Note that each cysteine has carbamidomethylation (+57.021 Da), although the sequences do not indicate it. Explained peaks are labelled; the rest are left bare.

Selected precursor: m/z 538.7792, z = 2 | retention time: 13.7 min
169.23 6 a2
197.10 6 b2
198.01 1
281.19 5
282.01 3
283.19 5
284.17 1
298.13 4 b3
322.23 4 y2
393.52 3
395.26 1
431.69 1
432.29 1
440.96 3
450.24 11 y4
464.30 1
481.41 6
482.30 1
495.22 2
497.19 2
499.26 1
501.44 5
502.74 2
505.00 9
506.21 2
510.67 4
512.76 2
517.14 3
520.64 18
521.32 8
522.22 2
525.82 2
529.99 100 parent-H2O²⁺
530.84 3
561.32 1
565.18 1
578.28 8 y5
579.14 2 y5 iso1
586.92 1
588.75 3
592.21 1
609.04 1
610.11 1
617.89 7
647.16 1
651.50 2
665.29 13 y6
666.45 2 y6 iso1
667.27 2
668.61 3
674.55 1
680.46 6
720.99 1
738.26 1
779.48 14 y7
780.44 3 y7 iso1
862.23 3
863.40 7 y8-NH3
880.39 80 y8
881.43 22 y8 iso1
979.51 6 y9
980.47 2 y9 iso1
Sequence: PVTNSQGAFR
Confidence: confident, 99%
Molecular formula: C46H73N15O15; Calculated mass: 1075.5411 Da; Mass error: +2.6 ppm; Explained intensity: 68%; Bonds covered: 7 of 9; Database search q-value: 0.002; Protein: Cell wall hydrolase/muramidase (acm2, F9URD9); Location: 718-727; Taxon: Lactiplantibacillus plantarum; Precursor neutral mass: 1075.544 Da

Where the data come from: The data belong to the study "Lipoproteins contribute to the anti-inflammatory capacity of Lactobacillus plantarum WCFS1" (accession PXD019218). Sample origin: Lactiplantibacillus plantarum WCFS1. Lactobacillus plantarum WCFS1 wild type and its lgt (prolipoprotein diacylglyceryl transferase) deletion mutant were compared by proteomics of culture supernatant proteins. The aim was to see how loss of lipoprotein acylation changes the secreted proteins, including release of lipoproteins. Protease: trypsin. Fragmentation was carried out by CID, with LTQ Orbitrap as the instrument. Fragments were measured at unit resolution, so match them within 0.5 m/z.